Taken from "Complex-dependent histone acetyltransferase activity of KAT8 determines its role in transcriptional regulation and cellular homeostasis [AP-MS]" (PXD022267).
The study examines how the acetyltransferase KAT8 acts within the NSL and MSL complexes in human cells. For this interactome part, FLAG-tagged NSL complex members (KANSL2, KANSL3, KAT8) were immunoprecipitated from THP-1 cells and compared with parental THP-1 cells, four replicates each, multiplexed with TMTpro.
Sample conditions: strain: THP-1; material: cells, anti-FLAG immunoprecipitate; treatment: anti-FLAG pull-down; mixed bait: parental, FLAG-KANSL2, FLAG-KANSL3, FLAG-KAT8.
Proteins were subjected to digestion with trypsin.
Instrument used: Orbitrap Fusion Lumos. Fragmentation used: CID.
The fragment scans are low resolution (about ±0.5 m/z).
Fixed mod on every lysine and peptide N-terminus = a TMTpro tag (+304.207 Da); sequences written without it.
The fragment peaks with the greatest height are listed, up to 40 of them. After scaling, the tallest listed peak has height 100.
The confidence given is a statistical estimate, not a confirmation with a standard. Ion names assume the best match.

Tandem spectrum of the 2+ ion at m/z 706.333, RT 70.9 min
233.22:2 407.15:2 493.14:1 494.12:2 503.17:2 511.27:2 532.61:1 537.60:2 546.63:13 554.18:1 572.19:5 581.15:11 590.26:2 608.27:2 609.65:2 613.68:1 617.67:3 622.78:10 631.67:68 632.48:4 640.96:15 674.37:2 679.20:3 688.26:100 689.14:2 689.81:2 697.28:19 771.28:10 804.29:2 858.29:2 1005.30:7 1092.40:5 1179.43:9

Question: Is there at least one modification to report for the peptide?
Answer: Yes, it bears oxidation on M6.

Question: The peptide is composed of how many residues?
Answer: 10 residues long.

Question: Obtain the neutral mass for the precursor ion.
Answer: That works out to 1410.651 Da: (m/z − 1.00728) × 2.

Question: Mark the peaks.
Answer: 233.22 is y2 +TL, 407.15 is y4 +SS, 554.18 is y5 +M(+15.99), 804.29 is y7 +YS, 608.27 is b3 +DST, 771.28 is b4 +Y, 858.29 is b5 +S, 1005.30 is b6 +M(+15.99), 1092.40 is b7 +S, 1179.43 is b8 +S, 590.26 is b3-18, 697.28 is p-18^2

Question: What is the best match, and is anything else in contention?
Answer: DSTYSM(+15.99)SSTL (near certain, 99%)

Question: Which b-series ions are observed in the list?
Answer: b3, b4, b5, b6, b7 and b8.